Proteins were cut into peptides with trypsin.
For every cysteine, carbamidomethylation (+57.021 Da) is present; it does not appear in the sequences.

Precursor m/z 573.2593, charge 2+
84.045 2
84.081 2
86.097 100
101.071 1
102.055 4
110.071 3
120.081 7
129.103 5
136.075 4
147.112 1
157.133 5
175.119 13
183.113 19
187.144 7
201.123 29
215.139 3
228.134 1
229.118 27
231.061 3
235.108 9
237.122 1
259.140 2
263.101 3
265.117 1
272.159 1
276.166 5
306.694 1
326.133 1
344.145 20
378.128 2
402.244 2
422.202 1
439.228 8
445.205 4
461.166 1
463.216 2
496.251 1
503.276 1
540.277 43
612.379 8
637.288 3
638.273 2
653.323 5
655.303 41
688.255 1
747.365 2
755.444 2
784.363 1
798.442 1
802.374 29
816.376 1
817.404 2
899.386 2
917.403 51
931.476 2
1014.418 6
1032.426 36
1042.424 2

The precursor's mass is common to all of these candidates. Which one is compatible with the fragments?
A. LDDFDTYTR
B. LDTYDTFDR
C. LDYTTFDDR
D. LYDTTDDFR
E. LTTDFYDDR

A - LDDFDTYTR. Matched b and y fragment ions: 10 for A, 4 for B, 4 for C, 2 for D and 3 for E.

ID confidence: 0.99
Peak labels:
L/I immonium	86.097
F immonium	120.081
Y immonium	136.075
y1	175.119
a2	201.123
b2	229.118
internal-DD	231.061
internal-DF-CO	235.108
internal-TY-CO	237.122
y2-NH3	259.140
internal-DF	263.101
internal-TY	265.117
y2	276.166
b3-H2O	326.133
b3	344.145
internal-DDF	378.128
y3-NH3	422.202
y3	439.228
y4	540.277
y5-H2O	637.288
y5-NH3	638.273
y5	655.303
y6-H2O	784.363
y6	802.374
y7-H2O	899.386
y7	917.403
y8-H2O	1014.418
y8	1032.426